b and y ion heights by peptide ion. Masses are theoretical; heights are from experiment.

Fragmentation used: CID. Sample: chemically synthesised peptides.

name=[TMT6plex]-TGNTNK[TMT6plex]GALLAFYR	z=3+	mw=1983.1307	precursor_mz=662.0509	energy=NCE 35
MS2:
- m/z 331.218 (5) <b1>
- m/z 338.182 (3) <y2>
- m/z 388.239 (2) <b2>
- m/z 485.251 (5) <y3>
- m/z 502.282 (7) <b3>
- m/z 537.819 (13) <b6++>
- m/z 556.288 (9) <y4>
- m/z 566.330 (11) <b7++>
- m/z 601.848 (76) <b8++>
- m/z 603.330 (9) <b4>
- m/z 634.390 (13) <y9++>
- m/z 669.372 (8) <y5>
- m/z 691.411 (11) <y10++>
- m/z 714.932 (65) <b10++>
- m/z 717.373 (6) <b5>
- m/z 741.935 (12) <y11++>
- m/z 750.451 (100) <b11++>
- m/z 782.456 (10) <y6>
- m/z 798.957 (4) <y12++>
- m/z 823.985 (51) <b12++>
- m/z 827.467 (37) <y13++>
- m/z 853.493 (4) <y7>
- m/z 905.517 (43) <b13++>
- m/z 910.515 (16) <y8>
- m/z 1653.927 (2) <y13>

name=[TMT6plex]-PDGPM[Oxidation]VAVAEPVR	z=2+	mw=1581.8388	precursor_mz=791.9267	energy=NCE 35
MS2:
- m/z 371.240 (25) <y3>
- m/z 442.250 (100) <b2>
- m/z 1141.603 (62) <y11>
- m/z 1212.613 (25) <b10>

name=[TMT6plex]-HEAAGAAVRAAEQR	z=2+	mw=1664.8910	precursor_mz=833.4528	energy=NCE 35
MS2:
- m/z 303.178 (32) <y2>
- m/z 367.229 (16) <b1>
- m/z 415.236 (4) <y7++>
- m/z 419.224 (2) <b7++>
- m/z 450.754 (5) <y8++>
- m/z 486.273 (7) <y9++>
- m/z 496.272 (37) <b2>
- m/z 503.257 (7) <y4>
- m/z 514.783 (4) <y10++>
- m/z 546.809 (11) <b9++>
- m/z 550.302 (2) <y11++>
- m/z 567.309 (19) <b3>
- m/z 574.294 (35) <y5>
- m/z 582.328 (7) <b10++>
- m/z 585.821 (28) <y12++>
- m/z 617.846 (12) <b11++>
- m/z 638.346 (19) <b4>
- m/z 650.342 (12) <y13++>
- m/z 682.368 (42) <b12++>
- m/z 695.367 (19) <b5>
- m/z 730.395 (11) <y6>
- m/z 746.397 (79) <b13++>
- m/z 766.405 (33) <b6>
- m/z 837.442 (11) <b7>
- m/z 936.510 (19) <b8>
- m/z 971.538 (4) <y9>
- m/z 1028.560 (12) <y10>
- m/z 1092.611 (11) <b9>
- m/z 1099.597 (5) <y11>
- m/z 1163.648 (4) <b10>
- m/z 1170.634 (28) <y12>
- m/z 1234.685 (7) <b11>
- m/z 1299.676 (9) <y13>
- m/z 1363.728 (100) <b12>
- m/z 1491.786 (33) <b13>

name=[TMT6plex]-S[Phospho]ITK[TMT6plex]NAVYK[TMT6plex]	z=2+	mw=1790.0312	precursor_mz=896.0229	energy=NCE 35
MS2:
- m/z 376.276 (55) <y1>
- m/z 397.169 (11) <b1>
- m/z 412.247 (22) <y5++>
- m/z 484.783 (2) <b4++>
- m/z 539.339 (100) <y2>
- m/z 541.804 (4) <b5++>
- m/z 590.876 (9) <y6++>
- m/z 611.300 (1) <b3>
- m/z 626.857 (2) <b7++>
- m/z 638.407 (36) <y3>
- m/z 641.400 (9) <y7++>
- m/z 697.942 (82) <y8++>
- m/z 708.389 (23) <b8++>
- m/z 709.445 (43) <y4>
- m/z 823.488 (54) <y5>
- m/z 968.558 (13) <b4>
- m/z 1082.601 (13) <b5>
- m/z 1153.638 (14) <b6>
- m/z 1180.745 (34) <y6>
- m/z 1252.707 (33) <b7>
- m/z 1281.793 (37) <y7>
- m/z 1394.877 (27) <y8>
- m/z 1415.770 (20) <b8>